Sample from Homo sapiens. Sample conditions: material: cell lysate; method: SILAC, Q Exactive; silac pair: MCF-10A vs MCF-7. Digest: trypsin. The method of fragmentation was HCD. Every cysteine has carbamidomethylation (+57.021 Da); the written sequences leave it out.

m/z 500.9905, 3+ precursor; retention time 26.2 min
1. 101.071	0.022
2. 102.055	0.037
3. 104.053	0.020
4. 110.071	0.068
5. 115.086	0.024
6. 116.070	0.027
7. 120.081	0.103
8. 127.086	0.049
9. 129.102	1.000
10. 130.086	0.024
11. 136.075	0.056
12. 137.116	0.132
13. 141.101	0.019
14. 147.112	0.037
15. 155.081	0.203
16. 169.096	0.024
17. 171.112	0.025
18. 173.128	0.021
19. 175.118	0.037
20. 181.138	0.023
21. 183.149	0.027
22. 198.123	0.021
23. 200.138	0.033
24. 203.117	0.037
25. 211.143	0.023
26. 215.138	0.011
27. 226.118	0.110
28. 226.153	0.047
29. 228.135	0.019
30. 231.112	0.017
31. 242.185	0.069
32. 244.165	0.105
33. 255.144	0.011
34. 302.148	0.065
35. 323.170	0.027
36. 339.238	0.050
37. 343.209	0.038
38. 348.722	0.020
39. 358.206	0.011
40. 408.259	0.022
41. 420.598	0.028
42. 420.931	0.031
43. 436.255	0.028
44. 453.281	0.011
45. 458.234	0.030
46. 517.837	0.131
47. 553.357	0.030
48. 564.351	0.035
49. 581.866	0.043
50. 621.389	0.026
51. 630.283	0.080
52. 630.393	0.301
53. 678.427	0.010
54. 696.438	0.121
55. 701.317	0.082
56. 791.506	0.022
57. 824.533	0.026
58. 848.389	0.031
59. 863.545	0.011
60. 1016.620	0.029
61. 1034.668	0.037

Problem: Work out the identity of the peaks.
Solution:
* 129.10 = y1-H2O
* 130.09 = y1-NH3
* 147.11 = y1
* 226.12 = internal-PGA
* 226.15 = y2-H2O
* 242.19 = b2
* 244.17 = y2
* 323.17 = internal-PGAP
* 339.24 = b3
* 348.72 = y6++
* 358.21 = y3
* 420.60 = y12+++
* 420.93 = y12+++ M+1
* 436.26 = internal-PGAPL
* 453.28 = y4-H2O
* 517.84 = y9++
* 553.36 = y10++
* 564.35 = b6
* 581.87 = y11++
* 630.39 = y12++
* 696.44 = y6
* 824.53 = y7
* 1034.67 = y9

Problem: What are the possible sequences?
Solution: LKPGAPLKPKLNPK - 99%